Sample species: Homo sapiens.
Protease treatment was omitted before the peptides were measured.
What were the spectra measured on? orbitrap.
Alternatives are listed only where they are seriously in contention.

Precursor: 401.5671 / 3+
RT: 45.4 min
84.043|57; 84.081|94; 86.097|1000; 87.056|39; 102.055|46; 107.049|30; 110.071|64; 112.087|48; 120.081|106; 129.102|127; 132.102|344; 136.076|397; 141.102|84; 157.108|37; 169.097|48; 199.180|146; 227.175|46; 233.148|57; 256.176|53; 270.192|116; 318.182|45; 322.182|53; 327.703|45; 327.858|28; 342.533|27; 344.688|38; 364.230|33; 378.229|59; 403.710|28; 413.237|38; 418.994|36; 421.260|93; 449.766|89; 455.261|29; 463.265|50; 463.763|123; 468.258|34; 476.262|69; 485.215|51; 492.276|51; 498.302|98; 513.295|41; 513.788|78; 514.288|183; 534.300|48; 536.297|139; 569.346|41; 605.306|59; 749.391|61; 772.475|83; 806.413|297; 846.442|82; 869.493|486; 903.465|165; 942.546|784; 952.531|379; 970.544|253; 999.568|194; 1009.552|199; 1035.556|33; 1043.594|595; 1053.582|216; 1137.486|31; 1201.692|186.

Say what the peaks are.
| m/z | ion |
|---|---|
| 86.097 | L/I immonium |
| 87.056 | N immonium |
| 112.087 | R-17 immonium |
| 132.102 | y1 |
| 233.148 | y2 |
| 270.192 | b2 |
| 327.703 | b5(2+) |
| 344.688 | y6-17(2+) |
| 378.229 | b6(2+) |
| 498.302 | b4 |
| 536.297 | b9(2+) |
| 869.493 | b7 |
| 942.546 | a8 |
| 952.531 | b8-18 |
| 970.544 | b8 |
| 1053.582 | b9-18 |

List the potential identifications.
RIIDRTNTTL (99%)